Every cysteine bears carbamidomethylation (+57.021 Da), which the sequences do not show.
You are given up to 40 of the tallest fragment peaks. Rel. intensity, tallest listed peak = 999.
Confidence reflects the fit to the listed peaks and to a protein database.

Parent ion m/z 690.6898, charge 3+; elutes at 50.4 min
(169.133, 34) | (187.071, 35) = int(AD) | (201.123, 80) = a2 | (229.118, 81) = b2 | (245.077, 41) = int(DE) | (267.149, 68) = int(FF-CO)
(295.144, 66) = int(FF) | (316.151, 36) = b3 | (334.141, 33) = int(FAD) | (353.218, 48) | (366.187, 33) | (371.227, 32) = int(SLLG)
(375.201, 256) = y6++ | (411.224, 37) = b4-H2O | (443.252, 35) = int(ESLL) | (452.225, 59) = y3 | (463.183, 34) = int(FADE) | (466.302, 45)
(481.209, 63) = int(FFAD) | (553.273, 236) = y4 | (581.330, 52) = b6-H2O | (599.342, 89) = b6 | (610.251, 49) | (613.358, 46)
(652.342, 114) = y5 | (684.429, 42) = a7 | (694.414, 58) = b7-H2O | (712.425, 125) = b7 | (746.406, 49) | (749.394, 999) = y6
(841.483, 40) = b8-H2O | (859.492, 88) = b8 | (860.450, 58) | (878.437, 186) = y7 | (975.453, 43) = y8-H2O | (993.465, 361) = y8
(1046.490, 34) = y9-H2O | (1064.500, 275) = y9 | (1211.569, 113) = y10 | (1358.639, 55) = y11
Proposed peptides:
1) VESLLGIFFADEPVTNYR | 0.99
Mods: none
Error: +0.3 ppm
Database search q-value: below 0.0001
Species: Ferrimicrobium acidiphilum
Measured neutral mass: 2069.048 Da
Order taken from the database: V1-E2, L4-G6, N16-R18

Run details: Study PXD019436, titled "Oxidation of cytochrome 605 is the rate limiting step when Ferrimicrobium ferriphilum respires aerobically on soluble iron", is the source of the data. Sample species: Ferrimicrobium acidiphilum DSM 19497. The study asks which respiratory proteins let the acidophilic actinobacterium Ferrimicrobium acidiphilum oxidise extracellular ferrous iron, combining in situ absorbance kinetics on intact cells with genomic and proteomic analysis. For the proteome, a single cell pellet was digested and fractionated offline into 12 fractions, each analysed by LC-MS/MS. Experimental condition: strain: DSM 19497; material: cells. The proteins underwent trypsin digestion. Spectra were acquired by HCD fragmentation; the instrument was Orbitrap Fusion.